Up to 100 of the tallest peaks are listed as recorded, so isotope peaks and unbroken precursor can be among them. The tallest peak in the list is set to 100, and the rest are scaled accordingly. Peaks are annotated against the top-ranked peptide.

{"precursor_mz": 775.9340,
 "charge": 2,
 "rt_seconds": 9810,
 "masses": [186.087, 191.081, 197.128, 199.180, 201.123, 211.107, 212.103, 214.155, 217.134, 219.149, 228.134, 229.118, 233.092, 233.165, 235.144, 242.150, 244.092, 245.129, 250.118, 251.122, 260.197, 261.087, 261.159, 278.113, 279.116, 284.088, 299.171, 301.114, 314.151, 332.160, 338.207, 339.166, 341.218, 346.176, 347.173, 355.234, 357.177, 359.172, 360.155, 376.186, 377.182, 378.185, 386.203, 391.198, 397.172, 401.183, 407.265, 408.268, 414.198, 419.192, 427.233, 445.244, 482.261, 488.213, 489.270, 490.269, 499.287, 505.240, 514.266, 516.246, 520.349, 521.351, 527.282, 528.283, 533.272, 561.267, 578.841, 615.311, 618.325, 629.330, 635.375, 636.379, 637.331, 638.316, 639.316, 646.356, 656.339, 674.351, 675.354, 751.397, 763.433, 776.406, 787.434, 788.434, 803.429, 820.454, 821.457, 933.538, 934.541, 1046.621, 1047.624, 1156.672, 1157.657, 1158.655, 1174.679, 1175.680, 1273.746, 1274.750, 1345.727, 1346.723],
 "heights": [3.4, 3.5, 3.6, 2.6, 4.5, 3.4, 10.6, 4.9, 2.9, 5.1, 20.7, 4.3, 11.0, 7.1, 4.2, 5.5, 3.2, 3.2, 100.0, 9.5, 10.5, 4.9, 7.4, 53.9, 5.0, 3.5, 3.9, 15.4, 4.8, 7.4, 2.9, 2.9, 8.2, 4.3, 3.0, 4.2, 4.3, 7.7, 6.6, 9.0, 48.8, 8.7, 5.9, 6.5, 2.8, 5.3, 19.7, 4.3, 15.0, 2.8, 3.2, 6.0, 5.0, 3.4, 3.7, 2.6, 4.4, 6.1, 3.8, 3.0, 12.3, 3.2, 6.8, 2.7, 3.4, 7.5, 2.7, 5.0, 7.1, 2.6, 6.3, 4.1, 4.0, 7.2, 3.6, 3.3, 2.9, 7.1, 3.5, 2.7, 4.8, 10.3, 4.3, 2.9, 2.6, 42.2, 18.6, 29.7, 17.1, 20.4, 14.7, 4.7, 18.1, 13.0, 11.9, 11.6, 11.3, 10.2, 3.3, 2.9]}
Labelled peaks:
- 260.20: y2
- 407.27: y3
- 520.35: y4
- 635.38: y5
- 763.43: y6
- 820.45: y7
- 933.54: y8
- 1046.62: y9
- 1174.68: y10
- 1273.75: y11
- 278.11: b2
- 377.18: b3
- 505.24: b4
- 618.33: b5
- 803.43: y7-NH3
- 1156.67: y10-H2O
- 1157.66: y10-NH3
- 578.84: y10-H2O^2+
- 261.09: b2-NH3
- 359.17: b3-H2O
- 360.16: b3-NH3
- 488.21: b4-NH3
- 250.12: a2
- 186.09: int. GQ
- 201.12: int. DI-CO
- 214.16: int. QL-CO
- 228.13: int. VQ
- 229.12: int. DI
- 233.17: int. IF-CO
- 242.15: int. QL
- 244.09: int. QD
- 261.16: int. IF
- 299.17: int. LGQ
- 301.11: int. GQD
- 341.22: int. VQL
- 355.23: int. QLL
- 357.18: int. QDI
- 376.19: int. DIF
- 391.20: int. YVQ
- 414.20: int. LGQD
- 489.27: int. DIFI
- 251.12: a2 M+1
- 279.12: b2 M+1
- 378.19: b3 M+1
- 408.27: y3 M+1
- 521.35: y4 M+1
- 636.38: y5 M+1
- 821.46: y7 M+1
- 934.54: y8 M+1
- 1047.62: y9 M+1
- 1158.66: y10-NH3 M+1
- 1175.68: y10 M+1
- 1274.75: y11 M+1
Possible identities:
- NYVQLLGQDIFIK: 99%
Modified residues: none
Molecular formula: C73H115N17O20
Precursor mass error: +1.9 ppm
Cleavages seen: 10 of 12
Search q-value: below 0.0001
From protein: CRISPR-associated protein, TM1801 family (CT1132, Q8KDC2)
Taxon: Chlorobaculum tepidum
Measured neutral mass: 1549.853 Da
Order not fixed by the main ion series: N1-Y2, I12-K13

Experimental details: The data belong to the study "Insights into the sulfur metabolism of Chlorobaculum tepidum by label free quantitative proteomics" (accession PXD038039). The biological source of the sample is Chlorobaculum tepidum TLS. The sample: material: whole cell lysate; time: 20 hours post incubation. Proteolysis: trypsin. The fragments were produced by HCD.